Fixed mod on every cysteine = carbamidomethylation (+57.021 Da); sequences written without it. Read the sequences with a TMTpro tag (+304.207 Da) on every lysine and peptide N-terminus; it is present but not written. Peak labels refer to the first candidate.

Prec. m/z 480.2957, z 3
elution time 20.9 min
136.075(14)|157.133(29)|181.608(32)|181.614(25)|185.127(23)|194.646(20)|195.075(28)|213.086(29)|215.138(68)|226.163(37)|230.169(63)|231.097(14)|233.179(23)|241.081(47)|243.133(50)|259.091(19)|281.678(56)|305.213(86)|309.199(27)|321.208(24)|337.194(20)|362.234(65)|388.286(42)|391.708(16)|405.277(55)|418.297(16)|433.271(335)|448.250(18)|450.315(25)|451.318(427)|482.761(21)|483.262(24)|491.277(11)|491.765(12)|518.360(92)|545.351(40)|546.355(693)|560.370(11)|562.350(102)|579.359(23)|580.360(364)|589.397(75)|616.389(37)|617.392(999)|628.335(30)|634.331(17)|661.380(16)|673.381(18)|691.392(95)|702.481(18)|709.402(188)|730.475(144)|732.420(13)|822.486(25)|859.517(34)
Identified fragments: 451.318 y_1, 226.163 y_1^2, 580.360 y_2, 709.402 y_3, 822.486 y_4, 362.234 b_1, 433.271 b_2, 546.355 b_3, 617.392 b_4, 730.475 b_5, 859.517 b_6, 562.350 y_2-H2O, 281.678 y_2-H2O^2, 691.392 y_3-H2O, 405.277 a_2, 518.360 a_3, 589.397 a_4, 702.481 a_5, 157.133 internal-AL-CO, 185.127 internal-AL, 215.138 internal-LE-CO, 231.097 internal-EE-CO, 241.081 internal-EE-H2O, 243.133 internal-LE, 259.091 internal-EE, 305.213 intact tag
First choice: GALALEEK (prob. 0.99)
PTMs: only the fixed ones
Formula: C52[13C]14H113N11[15N]4O19
Error: -2.5 ppm
Species: Homo sapiens
Order not fixed by the main ion series: none

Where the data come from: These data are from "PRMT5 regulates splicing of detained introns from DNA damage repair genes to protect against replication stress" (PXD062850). organism=Homo sapiens. The peptides come from proteins digested with trypsin. Fragmentation: HCD; instrument: Orbitrap Eclipse.